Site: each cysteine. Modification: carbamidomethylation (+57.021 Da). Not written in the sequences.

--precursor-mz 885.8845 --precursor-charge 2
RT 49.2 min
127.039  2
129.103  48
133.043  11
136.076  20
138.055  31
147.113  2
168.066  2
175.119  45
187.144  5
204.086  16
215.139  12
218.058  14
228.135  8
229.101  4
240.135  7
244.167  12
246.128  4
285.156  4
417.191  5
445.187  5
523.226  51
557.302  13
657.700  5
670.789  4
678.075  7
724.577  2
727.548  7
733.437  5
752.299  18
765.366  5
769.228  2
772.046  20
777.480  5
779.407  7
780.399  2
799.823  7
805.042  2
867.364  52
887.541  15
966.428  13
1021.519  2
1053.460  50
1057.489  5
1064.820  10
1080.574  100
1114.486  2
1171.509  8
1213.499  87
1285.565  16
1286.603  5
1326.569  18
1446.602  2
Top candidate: GGLGCICSVTQDSTCR (confidence 99%)
Modified residues: only the fixed ones; Molecular formula: C67H115N23O27S3; Precursor mass error: +2.8 ppm; Bond coverage: 9 of 15; Precursor neutral mass: 1769.754 Da; Stretches of unproven order: G1-L3, T10-D12, S13-C15
Assignments: y1+ at 175.119, y4+ at 523.226, y7+ at 867.364, y8+ at 966.428, y9+ at 1053.460, y10+ at 1213.499, y11+ at 1326.569, b3+ at 228.135, b4+ at 285.156, b5+ at 445.187, a5+ at 417.191, int(GC) at 218.058, Imm-C(cam) at 133.043

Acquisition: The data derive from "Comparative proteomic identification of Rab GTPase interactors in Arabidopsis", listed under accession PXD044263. The biological material was derived from Arabidopsis thaliana. Liquid-grown seedling roots treated with NAA; DTSSP crosslinking, microsome solubilisation in CHAPS, anti-GFP magnetic bead co-IP; short SDS-PAGE, in-gel trypsin digestion; C18 nanoLC 60 min gradient, Q Exactive HF, top-12 HCD. Experimental condition: strain: Col-0; material: roots; treatment: naphthyl acetic acid; dose: 5 µM; time: 3 days after treatment (17 days growth); medium: 0.3x Murashige and Skoog, 1% sucrose, liquid; extract: anti-GFP co-immunoprecipitation of crosslinked microsomes. Digestion protease: trypsin.